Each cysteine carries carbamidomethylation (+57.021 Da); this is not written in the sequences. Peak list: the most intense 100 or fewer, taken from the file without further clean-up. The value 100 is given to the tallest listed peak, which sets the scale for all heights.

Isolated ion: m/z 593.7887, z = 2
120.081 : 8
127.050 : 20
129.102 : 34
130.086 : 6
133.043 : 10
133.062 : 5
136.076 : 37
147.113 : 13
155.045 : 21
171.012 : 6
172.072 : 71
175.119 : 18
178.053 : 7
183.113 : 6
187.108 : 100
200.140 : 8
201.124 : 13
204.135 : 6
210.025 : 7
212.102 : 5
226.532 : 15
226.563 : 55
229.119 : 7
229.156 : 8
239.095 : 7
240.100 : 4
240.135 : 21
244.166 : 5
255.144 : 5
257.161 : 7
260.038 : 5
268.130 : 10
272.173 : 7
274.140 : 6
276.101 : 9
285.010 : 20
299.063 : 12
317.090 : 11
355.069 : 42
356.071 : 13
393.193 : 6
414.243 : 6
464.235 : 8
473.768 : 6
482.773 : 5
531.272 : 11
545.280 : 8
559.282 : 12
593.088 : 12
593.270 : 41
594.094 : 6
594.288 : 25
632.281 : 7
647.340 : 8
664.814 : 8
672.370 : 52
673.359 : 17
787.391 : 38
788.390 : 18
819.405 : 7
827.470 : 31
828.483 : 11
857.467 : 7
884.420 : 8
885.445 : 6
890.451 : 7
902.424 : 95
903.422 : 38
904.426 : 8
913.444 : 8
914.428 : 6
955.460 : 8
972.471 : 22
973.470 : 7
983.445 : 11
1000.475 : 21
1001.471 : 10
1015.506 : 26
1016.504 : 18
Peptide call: GNIDDLRESPA [99%]
Mods: none
Mass error: +0.2 ppm
Intensity explained: 48%
Bonds covered: 7 of 10
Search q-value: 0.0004
Cleavage: one end was not made by the enzyme
Residues the ladder does not order: G1-N2, R7-E8, P10-A11
Labelled peaks:
| m/z | ion |
|---|---|
| 155.045 | b2-NH3 |
| 172.072 | b2 |
| 187.108 | y2 |
| 201.124 | int. ID-CO |
| 229.119 | int. ID |
| 257.161 | a3 |
| 268.130 | b3-NH3 |
| 274.140 | y3 |
| 559.282 | y5 |
| 672.370 | y6 |
| 787.391 | y7 |
| 788.390 | y7 M+1 |
| 884.420 | y8-H2O |
| 885.445 | a8 |
| 902.424 | y8 |
| 903.422 | y8 M+1 |
| 904.426 | y8 M+2 |
| 913.444 | b8 |
| 972.471 | a9 |
| 973.470 | a9 M+1 |
| 983.445 | b9-NH3 |
| 1000.475 | b9 |
| 1001.471 | b9 M+1 |
| 1015.506 | y9 |
| 1016.504 | y9 M+1 |

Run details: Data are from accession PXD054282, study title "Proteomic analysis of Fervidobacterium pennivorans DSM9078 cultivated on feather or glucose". Sample source (organism): Fervidobacterium pennivorans DSM 9078. Conditions of this sample: strain: DSM 9078; genome: CP003260. Cleavage enzyme: trypsin. For these measurements the instrument was Orbitrap Exploris 480.